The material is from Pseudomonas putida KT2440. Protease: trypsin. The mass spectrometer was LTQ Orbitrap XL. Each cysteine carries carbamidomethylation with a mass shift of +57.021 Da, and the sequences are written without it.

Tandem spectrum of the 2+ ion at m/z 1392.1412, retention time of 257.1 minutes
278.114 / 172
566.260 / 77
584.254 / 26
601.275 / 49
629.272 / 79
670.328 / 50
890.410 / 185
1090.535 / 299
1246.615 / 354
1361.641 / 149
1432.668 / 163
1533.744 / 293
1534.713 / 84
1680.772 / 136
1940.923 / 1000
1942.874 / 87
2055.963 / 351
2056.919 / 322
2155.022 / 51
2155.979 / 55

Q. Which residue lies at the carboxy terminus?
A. Arginine, i.e. R.

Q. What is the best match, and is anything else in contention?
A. YNFGFVDPYFTADGVSLGYNAFYR
Probability correct: 99%

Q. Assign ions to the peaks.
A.
1940.923,y17
1246.615,y11
2055.963,y18
1090.535,y9
1533.744,y14
890.410,y7
278.114,b2
1432.668,y13
1361.641,y12
1680.772,y15
629.272,b5
2155.022,y19
670.328,y5
601.275,a5

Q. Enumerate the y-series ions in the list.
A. y5, y7, y9, y11, y12, y13, y14, y15, y17, y18 and y19.

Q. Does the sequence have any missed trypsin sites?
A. None were missed.

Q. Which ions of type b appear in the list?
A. b2 and b5.